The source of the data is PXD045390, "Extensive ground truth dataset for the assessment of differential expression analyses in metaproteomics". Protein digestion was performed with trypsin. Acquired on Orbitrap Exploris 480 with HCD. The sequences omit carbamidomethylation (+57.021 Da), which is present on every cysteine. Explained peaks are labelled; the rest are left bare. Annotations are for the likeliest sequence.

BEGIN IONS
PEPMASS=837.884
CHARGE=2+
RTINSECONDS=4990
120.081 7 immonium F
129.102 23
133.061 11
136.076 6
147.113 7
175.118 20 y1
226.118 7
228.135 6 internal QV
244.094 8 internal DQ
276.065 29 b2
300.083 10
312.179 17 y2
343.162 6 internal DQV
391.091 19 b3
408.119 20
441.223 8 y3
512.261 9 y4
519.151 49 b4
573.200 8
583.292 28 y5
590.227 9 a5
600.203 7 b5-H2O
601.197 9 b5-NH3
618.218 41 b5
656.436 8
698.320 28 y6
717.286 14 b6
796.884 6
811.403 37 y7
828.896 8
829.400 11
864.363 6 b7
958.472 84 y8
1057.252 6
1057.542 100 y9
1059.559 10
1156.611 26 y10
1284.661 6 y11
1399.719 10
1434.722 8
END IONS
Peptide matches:
1. DCDQVVFLDAAEHR [99%]
Modifications: only the fixed ones; Molecular formula: C70H107N21O25S; Theoretical neutral mass: 1673.7468 Da; Residues whose order the peaks leave open: D1-C2